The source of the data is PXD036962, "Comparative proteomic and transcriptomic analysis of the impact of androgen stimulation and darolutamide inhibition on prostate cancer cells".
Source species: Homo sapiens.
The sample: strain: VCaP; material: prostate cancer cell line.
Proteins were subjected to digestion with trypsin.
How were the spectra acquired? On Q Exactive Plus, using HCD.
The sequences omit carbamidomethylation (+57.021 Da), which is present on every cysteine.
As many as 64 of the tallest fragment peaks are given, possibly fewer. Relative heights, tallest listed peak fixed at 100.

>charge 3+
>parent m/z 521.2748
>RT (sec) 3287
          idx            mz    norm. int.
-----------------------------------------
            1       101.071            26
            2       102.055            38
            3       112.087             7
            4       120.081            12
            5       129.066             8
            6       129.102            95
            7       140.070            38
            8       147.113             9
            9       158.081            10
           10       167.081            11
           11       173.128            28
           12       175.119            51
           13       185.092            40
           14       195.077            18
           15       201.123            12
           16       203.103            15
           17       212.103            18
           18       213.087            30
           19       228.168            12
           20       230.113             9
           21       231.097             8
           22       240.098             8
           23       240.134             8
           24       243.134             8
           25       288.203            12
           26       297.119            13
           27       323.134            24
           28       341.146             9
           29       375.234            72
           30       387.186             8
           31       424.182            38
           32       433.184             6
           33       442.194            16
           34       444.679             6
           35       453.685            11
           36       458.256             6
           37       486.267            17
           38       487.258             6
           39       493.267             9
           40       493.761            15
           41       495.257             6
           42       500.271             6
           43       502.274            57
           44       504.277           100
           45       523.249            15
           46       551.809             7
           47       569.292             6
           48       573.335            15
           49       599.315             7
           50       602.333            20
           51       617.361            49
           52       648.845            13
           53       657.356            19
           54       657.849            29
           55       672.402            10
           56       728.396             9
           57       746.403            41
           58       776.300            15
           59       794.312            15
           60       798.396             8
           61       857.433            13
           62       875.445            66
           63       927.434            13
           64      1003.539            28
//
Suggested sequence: ETQTVKEELESLR [99%]
Chemical formula: C65H112N18O26; Precursor mass error: +2.0 ppm; Matched intensity: 65%; Backbone bonds with an ion: 11 of 12; Taxon: Homo sapiens; Residues whose order the peaks leave open: E1-T2
Ions assigned:
y4	504.277
y3	375.234
y7	875.445
y8(2+)	502.274
y1	175.119
y5	617.361
y6	746.403
a1	102.055
b2-H2O	213.087
y11-NH3(2+)	657.849
internal TV-CO	173.128
y8	1003.539
imm(Q)	101.071
y10(2+)	602.333
y11-H2O(2+)	657.356
internal TQ-H2O	212.103
y4-H2O	486.267
b4-H2O	442.194
y8-NH3(2+)	493.761
a2	203.103
b8-H2O	927.434
y7-H2O	857.433
y2	288.203
internal VK	228.168
internal TV	201.123
internal TQ	230.113
b3-H2O	341.146
y8-H2O(2+)	493.267
y6-H2O	728.396
b7-H2O	798.396
b2	231.097
internal EL	243.134
internal KEE	387.186
y9(2+)	551.809
imm(R-NH3)	112.087
internal KEEL	500.271